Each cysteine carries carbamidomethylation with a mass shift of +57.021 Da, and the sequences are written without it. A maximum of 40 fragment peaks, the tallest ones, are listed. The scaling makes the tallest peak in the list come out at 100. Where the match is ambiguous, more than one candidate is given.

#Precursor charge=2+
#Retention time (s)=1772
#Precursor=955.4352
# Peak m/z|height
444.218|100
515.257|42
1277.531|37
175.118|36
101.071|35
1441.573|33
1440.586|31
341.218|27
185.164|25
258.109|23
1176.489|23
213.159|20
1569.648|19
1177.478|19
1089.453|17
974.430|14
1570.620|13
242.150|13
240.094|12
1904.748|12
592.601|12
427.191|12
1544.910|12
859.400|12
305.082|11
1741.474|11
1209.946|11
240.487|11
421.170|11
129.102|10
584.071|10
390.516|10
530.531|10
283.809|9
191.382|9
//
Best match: VLQEYTSDDMNVAPGDR
Conf.: 99%
Other possibilities: none found
Modifications: none
Theoretical neutral mass: 1908.8524 Da
Explained intensity: 71%
Species: Homo sapiens
Measured neutral mass: 1908.856 Da
Residues whose order the peaks leave open: V1-L2, M10-V12, P14-D16
Assignments: 101.071 (imm. Q), 175.118 (y1), 185.164 (a2), 213.159 (b2), 240.094 (internal QE-H2O), 242.150 (internal LQ), 258.109 (internal QE), 341.218 (b3), 421.170 (internal QEY), 427.191 (y4-NH3), 444.218 (y4), 515.257 (y5), 859.400 (y8), 974.430 (y9), 1089.453 (y10), 1176.489 (y11), 1277.531 (y12), 1440.586 (y13), 1569.648 (y14)

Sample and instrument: The sample under study is from Homo sapiens. The digest was prepared with trypsin. Acquisition: HCD on Q Exactive.